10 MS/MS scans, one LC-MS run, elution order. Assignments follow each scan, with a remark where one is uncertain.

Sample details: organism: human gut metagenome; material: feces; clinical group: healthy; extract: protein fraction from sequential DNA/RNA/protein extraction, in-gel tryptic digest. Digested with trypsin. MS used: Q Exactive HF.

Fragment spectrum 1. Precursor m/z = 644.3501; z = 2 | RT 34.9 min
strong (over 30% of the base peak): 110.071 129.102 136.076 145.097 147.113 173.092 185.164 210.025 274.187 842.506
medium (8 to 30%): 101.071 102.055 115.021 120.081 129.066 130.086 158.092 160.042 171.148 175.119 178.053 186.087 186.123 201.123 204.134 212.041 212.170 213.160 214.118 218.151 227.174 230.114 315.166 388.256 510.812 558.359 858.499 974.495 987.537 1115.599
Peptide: TAGAESNVAVGLAK (confidence 99%)
Identified fragments: 147.113 = y_1; 218.151 = y_2; 388.256 = y_4; 558.359 = y_6; 858.499 = y_9; 987.537 = y_10; 1115.599 = y_12; 173.092 = b_2; 230.114 = b_3; 129.102 = y_1-H2O; 130.086 = y_1-NH3; 201.123 = y_2-NH3; 145.097 = a_2; 102.055 = immonium E

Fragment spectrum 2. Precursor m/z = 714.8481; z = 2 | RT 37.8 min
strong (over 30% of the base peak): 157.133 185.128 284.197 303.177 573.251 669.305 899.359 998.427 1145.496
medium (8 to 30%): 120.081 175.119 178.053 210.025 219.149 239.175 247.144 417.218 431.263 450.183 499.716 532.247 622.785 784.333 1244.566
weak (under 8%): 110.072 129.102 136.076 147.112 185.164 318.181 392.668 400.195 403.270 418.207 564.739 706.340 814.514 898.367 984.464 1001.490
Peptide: ALEMATEHLEER (confidence 45%); or HWPFMVVNDAGR (confidence 20%); or anything else (confidence 35%)
The fragments do not clearly separate these candidates.
Identified fragments under the best match: 175.119 = y_1; 984.464 = y_8; 1244.566 = y_10; 622.785 = y_10^2; 185.128 = b_2; 157.133 = a_2; 706.340 = precursor-NH3^2; 110.072 = immonium H

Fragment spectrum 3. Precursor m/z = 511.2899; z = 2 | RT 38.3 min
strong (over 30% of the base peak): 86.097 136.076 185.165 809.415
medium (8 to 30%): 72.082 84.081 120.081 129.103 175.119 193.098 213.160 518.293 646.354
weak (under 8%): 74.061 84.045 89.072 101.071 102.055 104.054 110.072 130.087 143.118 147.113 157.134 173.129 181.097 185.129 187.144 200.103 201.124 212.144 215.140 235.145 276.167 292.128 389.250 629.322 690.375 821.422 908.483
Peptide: IVYQELTR (confidence 99%)
Identified fragments: 175.119 = y_1; 276.167 = y_2; 389.250 = y_3; 518.293 = y_4; 646.354 = y_5; 809.415 = y_6; 908.483 = y_7; 213.160 = b_2; 629.322 = y_5-NH3; 185.165 = a_2; 187.144 = internal LT-CO; 215.140 = internal LT; 292.128 = internal YQ; 72.082 = immonium V; 74.061 = immonium T; 84.045 = immonium E-H2O; 86.097 = immonium L/I; 101.071 = immonium Q; 102.055 = immonium E; 136.076 = immonium Y

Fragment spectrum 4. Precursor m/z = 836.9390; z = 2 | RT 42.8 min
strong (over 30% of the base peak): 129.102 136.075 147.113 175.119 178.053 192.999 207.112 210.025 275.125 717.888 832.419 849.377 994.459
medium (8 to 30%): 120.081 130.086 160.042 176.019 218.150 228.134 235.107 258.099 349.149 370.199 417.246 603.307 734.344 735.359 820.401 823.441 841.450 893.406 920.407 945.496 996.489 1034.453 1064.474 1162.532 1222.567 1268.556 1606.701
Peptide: LYGGVHTLPPYEQAK (confidence 90%)
Identified fragments: 147.113 = y_1; 218.150 = y_2; 735.359 = y_6; 832.419 = y_7; 945.496 = y_8; 841.450 = b_8; 129.102 = y_1-H2O; 130.086 = y_1-NH3; 823.441 = b_8-H2O; 136.075 = immonium Y

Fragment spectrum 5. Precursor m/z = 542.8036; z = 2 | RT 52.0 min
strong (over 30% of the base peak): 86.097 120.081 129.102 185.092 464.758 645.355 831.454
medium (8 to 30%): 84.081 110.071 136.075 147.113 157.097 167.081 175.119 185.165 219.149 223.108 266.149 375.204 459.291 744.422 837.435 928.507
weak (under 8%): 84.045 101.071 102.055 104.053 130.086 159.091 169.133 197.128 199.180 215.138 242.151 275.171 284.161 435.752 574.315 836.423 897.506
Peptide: GVPSVADALGAK (confidence 99%)
Identified fragments: 147.113 = y_1; 275.171 = y_3; 459.291 = y_5; 574.315 = y_6; 645.355 = y_7; 744.422 = y_8; 831.454 = y_9; 928.507 = y_10; 464.758 = y_10^2; 157.097 = b_2; 130.086 = y_1-NH3; 129.102 = a_2; 167.081 = internal PS-H2O; 169.133 = internal VP-CO; 185.092 = internal PS; 197.128 = internal VP; 242.151 = internal ALG; 266.149 = internal VPS-H2O; 284.161 = internal VPS; 84.081 = immonium K-NH3; 86.097 = immonium L/I

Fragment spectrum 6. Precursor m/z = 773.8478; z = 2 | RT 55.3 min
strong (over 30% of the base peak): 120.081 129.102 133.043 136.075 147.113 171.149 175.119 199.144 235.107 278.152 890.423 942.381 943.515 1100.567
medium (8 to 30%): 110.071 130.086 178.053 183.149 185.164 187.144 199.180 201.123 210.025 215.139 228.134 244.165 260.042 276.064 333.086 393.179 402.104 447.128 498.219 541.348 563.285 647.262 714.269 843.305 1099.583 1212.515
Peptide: C(+57.02)DGNPLPSFEGEPK (confidence 90%)
Identified fragments: 147.113 = y_1; 244.165 = y_2; 890.423 = y_8; 1100.567 = y_10; 276.064 = b_2; 333.086 = b_3; 447.128 = b_4; 129.102 = y_1-H2O; 130.086 = y_1-NH3; 133.043 = a_1; 647.262 = internal PSFEGE; 120.081 = immonium F

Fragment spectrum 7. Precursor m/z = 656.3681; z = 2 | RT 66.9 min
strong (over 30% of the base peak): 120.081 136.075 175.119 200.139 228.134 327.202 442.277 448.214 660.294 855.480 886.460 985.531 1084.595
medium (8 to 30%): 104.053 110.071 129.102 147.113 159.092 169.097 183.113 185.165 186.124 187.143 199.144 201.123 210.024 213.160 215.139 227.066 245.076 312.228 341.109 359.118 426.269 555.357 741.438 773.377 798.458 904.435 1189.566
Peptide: NIVVLLPDTGDR (confidence 99%)
Identified fragments: 175.119 = y_1; 448.214 = y_4; 660.294 = y_6; 773.377 = y_7; 886.460 = y_8; 985.531 = y_9; 1084.595 = y_10; 228.134 = b_2; 327.202 = b_3; 426.269 = b_4; 200.139 = a_2; 185.165 = internal IV-CO; 199.144 = internal VV; 213.160 = internal IV; 312.228 = internal IVV

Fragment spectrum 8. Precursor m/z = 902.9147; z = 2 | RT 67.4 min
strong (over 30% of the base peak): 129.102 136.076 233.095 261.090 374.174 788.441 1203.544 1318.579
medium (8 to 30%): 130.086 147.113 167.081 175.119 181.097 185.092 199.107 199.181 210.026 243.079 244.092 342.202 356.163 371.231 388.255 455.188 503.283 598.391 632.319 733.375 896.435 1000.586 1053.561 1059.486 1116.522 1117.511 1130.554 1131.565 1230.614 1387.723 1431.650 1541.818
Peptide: EMLIDSGYYTEDQIK (confidence 90%)
Identified fragments: 147.113 = y_1; 388.255 = y_3; 503.283 = y_4; 632.319 = y_5; 733.375 = y_6; 896.435 = y_7; 1059.486 = y_8; 1116.522 = y_9; 1203.544 = y_10; 1318.579 = y_11; 1431.650 = y_12; 261.090 = b_2; 374.174 = b_3; 129.102 = y_1-H2O; 130.086 = y_1-NH3; 371.231 = y_3-NH3; 243.079 = b_2-H2O; 356.163 = b_3-H2O; 233.095 = a_2; 244.092 = internal DQ; 342.202 = internal LID; 136.076 = immonium Y

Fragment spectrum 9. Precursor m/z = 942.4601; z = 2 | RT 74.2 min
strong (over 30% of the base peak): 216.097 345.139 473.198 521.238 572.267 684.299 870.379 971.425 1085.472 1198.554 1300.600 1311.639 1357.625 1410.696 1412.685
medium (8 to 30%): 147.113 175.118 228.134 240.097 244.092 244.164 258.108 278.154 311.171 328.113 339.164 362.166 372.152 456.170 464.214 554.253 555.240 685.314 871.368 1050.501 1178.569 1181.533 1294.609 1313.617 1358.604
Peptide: TNEQVILNTWYGGEMK as its M+1 isotope (confidence 90%)
Identified fragments: 147.113 = y_1; 278.154 = y_2; 464.214 = y_4; 521.238 = y_5; 684.299 = y_6; 870.379 = y_7; 971.425 = y_8; 1085.472 = y_9; 1198.554 = y_10; 1311.639 = y_11; 1410.696 = y_12; 216.097 = b_2; 345.139 = b_3; 473.198 = b_4; 572.267 = b_5; 1181.533 = y_10-NH3; 1294.609 = y_11-NH3; 328.113 = b_3-NH3; 456.170 = b_4-NH3; 554.253 = b_5-H2O; 555.240 = b_5-NH3; 228.134 = internal QV; 240.097 = internal EQ-H2O; 244.092 = internal NE; 258.108 = internal EQ; 372.152 = internal NEQ

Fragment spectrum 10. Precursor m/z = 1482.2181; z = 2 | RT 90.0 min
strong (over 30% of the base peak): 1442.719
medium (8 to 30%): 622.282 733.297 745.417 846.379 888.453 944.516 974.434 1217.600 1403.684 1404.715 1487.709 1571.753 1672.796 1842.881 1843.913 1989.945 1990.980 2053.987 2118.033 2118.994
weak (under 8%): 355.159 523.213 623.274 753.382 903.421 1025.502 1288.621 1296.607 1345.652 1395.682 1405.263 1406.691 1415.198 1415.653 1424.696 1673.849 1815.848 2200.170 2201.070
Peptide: LC(+57.02)SGEWLGAFGLTEPGAGTDAQGQQTIAK (confidence 90%)
Identified fragments: 745.417 = y_7; 944.516 = y_9; 1217.600 = y_12; 1288.621 = y_13; 1345.652 = y_14; 1442.719 = y_15; 1571.753 = y_16; 1672.796 = y_17; 1842.881 = y_19; 1989.945 = y_20; 2118.033 = y_22; 733.297 = b_6; 846.379 = b_7; 974.434 = b_9; 1424.696 = y_15-H2O; 355.159 = internal EPGA